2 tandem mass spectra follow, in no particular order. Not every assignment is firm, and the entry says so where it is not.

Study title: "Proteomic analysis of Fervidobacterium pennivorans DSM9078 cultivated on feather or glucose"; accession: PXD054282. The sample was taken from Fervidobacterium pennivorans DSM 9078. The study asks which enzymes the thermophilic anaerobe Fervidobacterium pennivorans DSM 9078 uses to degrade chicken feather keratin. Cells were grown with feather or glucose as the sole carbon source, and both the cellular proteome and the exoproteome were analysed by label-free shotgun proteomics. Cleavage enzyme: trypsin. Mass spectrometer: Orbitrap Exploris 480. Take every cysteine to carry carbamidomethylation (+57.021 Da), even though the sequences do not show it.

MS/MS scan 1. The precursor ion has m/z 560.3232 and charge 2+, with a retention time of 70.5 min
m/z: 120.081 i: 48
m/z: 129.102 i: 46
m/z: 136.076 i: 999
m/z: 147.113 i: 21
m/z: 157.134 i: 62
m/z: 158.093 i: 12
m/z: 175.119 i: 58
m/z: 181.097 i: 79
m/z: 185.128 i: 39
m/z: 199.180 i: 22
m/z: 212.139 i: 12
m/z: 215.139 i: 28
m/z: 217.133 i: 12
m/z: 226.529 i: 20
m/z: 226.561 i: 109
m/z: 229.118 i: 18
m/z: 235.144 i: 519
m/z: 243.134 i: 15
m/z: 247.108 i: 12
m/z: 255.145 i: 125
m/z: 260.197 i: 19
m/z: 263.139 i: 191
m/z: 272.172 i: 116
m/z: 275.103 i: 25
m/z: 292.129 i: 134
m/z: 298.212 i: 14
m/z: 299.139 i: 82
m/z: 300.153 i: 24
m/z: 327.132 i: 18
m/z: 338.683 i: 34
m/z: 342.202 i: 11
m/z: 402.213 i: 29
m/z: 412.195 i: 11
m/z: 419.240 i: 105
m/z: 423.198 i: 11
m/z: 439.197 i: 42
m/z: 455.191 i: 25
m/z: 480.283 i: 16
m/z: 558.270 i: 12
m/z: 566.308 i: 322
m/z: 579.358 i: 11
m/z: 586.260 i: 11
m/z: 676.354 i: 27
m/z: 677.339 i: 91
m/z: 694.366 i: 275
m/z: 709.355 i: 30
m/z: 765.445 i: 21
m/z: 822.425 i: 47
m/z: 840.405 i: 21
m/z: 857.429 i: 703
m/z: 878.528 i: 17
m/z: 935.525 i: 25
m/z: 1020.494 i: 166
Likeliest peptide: ALLLNDYGLK - 0.65 / ALILNDYGLK - 0.30
I/L variants: identical fragment masses.
Neutral mass: 1118.632 Da
Annotation (best match): immonium Y = 136.076, a2 = 157.134, y1-H2O = 129.102, b2 = 185.128, y6 = 709.355, y8 = 935.525, y1 = 147.113, y2 = 260.197, y4 = 480.283, b3 = 298.212
Likely co-fragmented peptide: VYYQFFPR/2 at m/z 560.28, with y1 = 175.119, b2 = 263.139, y2 = 272.172, y3 = 419.240, y4 = 566.308, y5 = 694.366, y6 = 857.429, y7 = 1020.494

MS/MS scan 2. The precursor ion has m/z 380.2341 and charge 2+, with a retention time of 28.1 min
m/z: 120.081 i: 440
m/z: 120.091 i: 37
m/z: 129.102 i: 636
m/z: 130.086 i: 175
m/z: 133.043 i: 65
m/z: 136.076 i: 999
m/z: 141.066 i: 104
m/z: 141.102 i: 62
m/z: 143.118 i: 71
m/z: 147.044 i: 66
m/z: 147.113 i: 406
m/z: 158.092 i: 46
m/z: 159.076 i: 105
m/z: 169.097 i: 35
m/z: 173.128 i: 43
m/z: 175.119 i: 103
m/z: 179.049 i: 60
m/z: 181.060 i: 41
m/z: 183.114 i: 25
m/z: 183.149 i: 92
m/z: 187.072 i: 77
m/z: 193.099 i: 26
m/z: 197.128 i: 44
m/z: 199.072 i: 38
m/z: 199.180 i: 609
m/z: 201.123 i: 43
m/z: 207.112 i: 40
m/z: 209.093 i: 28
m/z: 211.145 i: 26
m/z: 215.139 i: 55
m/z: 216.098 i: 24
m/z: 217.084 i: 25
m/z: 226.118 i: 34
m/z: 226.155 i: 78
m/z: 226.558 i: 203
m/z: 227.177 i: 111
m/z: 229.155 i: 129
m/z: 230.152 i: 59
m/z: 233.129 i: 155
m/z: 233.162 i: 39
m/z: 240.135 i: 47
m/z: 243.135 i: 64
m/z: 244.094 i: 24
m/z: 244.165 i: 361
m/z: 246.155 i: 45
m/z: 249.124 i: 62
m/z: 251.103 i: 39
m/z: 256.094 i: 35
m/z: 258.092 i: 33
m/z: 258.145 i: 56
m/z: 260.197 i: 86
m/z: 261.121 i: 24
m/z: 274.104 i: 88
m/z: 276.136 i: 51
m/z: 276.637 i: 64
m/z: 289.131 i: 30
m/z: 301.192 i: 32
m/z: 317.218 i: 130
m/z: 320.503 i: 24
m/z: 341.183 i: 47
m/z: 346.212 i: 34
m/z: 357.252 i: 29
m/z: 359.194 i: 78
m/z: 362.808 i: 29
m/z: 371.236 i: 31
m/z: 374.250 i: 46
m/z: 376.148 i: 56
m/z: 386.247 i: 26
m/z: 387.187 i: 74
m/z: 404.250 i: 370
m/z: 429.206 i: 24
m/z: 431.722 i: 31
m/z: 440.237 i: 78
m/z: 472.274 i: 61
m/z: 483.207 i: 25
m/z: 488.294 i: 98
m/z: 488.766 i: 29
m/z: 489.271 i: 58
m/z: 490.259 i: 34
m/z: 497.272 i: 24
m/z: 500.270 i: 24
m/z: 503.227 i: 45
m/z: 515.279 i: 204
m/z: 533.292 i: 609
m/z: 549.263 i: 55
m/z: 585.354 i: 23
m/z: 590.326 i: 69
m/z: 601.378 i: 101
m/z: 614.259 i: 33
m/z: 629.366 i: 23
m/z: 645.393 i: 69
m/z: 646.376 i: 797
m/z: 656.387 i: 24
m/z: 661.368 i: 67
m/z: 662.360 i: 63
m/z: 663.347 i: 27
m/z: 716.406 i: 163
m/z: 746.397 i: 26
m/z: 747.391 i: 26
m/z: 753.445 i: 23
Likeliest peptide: ILESGLK - 0.70 / IIESGLK - 0.20 / LLESGIK - 0.05
I/L variants: identical fragment masses.
Neutral mass: 758.454 Da
Annotation (best match): y6 = 646.376, y1-H2O = 129.102, a2 = 199.180, y5 = 533.292, y1 = 147.113, y4 = 404.250, y5-H2O = 515.279, y1-NH3 = 130.086, y3 = 317.218, b2 = 227.177, int ESG = 274.104, y2 = 260.197, int LESG = 387.187, a5 = 472.274, y5-H2O 2+ = 258.145, int ESG-H2O = 256.094, b5 = 500.270
Likely co-fragmented peptide: YPYDLNKAR/3 at m/z 380.53, with y1 = 175.119, y2 = 246.155, b2 = 261.121, y3 = 374.250, y4 = 488.294, y5 = 601.378, y6 = 716.406